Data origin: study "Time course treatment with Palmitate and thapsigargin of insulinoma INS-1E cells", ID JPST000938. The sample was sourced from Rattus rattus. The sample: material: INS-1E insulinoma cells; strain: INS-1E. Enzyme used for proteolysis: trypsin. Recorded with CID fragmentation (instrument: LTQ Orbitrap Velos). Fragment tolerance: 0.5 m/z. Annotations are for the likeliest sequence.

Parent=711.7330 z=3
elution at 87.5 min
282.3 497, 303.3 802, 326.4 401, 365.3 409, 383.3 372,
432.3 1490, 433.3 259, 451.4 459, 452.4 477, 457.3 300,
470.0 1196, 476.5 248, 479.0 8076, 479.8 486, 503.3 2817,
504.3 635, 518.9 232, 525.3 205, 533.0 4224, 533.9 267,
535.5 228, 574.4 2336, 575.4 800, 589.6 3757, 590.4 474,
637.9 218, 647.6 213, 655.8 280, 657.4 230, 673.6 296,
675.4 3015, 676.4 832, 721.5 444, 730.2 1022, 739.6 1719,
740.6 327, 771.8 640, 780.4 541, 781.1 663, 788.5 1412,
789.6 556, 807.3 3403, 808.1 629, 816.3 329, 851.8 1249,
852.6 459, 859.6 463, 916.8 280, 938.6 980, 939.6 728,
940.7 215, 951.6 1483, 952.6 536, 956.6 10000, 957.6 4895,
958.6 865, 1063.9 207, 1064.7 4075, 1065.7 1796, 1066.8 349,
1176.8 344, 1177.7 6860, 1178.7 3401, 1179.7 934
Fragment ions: 303.3: y2, 432.3: y3, 433.3: y3 13C, 452.4: b1, 470.0: y9-H2O++, 479.0: y9++, 503.3: y4, 504.3: y4 13C, 533.0: b7++, 535.5: y10++, 574.4: y5, 575.4: y5 13C, 589.6: b8++, 657.4: y6-H2O, 673.6: b10++, 675.4: y6, 676.4: y6 13C, 730.2: b11++, 739.6: b4, 740.6: b4 13C, 788.5: y7, 789.6: y7 13C, 807.3: b13-H2O++, 851.8: b14++, 859.6: y8, 938.6: y9-H2O, 951.6: b6, 952.6: b6 13C, 956.6: y9, 957.6: y9 13C, 1064.7: b7, 1065.7: b7 13C, 1177.7: b8, 1178.7: b8 13C
Top hit: (+304.21)-FSSLPDLIPALTAAEQR
Est. probability: 0.99
Calculated mass: 2132.1784 Da; Share of listed intensity explained: 86%; Backbone bonds with an ion: 12 of 16; From protein: Protein phosphatase 4, regulatory subunit 4 (Ppp4r4, A0A8I6ADF5); Protein positions: 479-495; Measured neutral mass: 2132.177 Da